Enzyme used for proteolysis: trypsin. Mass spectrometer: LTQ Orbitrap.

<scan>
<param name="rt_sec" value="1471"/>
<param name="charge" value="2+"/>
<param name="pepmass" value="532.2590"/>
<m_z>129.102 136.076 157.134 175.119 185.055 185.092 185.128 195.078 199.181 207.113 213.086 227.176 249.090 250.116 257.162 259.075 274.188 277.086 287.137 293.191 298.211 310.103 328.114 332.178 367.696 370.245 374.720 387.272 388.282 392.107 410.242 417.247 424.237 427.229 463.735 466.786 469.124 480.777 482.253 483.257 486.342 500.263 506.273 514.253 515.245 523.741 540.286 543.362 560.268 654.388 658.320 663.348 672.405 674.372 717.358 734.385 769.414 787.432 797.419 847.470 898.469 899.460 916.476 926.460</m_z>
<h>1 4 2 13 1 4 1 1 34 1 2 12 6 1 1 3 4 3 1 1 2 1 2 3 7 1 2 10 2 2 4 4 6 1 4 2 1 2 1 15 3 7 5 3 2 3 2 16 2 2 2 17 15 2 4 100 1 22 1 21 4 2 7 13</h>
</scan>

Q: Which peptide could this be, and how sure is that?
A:
#1 M[Oxidation]EDEGVLVR (0.99)

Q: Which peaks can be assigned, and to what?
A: 175.119 is y1, 274.188 is y2, 387.272 is y3, 486.342 is y4, 543.362 is y5, 672.405 is y6, 787.432 is y7, 916.476 is y8, 277.086 is b2, 257.162 is y2-NH3, 370.245 is y3-NH3, 654.388 is y6-H2O, 769.414 is y7-H2O, 898.469 is y8-H2O, 213.086 is b2-CH4SO, 259.075 is b2-H2O, 328.114 is b3-CH4SO, 249.090 is a2, 500.263 is precursor-CH4SO^2, 523.741 is precursor-NH3^2

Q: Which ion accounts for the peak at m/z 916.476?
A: At m/z 916.476: y8, corresponding to the last 8 residues (EDEGVLVR), charge 1+.